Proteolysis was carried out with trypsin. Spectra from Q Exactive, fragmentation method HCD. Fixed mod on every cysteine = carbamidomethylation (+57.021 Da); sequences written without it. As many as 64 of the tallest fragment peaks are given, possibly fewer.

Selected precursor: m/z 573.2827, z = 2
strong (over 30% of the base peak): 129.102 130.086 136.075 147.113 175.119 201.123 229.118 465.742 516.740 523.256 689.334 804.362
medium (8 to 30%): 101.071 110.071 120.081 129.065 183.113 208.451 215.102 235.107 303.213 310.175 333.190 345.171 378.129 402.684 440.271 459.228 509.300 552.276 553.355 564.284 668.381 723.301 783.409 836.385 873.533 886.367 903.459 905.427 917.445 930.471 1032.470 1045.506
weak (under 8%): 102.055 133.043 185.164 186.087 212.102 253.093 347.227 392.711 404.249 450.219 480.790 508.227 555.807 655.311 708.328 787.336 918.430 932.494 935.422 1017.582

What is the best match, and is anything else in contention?
LDIDHNQYK (confidence 99%)

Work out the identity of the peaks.
129.10 (y1-H2O), 516.74 (y8²⁺), 147.11 (y1), 804.36 (y6), 130.09 (y1-NH3), 689.33 (y5), 229.12 (b2), 136.08 (imm Y), 201.12 (a2), 1032.47 (y8), 552.28 (y4), 110.07 (imm H), 917.45 (y7), 101.07 (imm Q), 459.23 (y7²⁺), 402.68 (y6²⁺), 345.17 (y5²⁺), 310.18 (y2), 836.39 (b7), 787.34 (y6-NH3), 253.09 (int(DH)), 708.33 (b6), 450.22 (y7-H2O²⁺), 508.23 (y8-NH3²⁺)

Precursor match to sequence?
Calc. m/z 573.2829, error -0.4 ppm.

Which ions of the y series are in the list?
y1, y2, y4, y5, y6, y7 and y8.

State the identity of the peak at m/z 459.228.
It is y7²⁺ at m/z 459.228: the last 7 residues (IDHNQYK), charge 2+.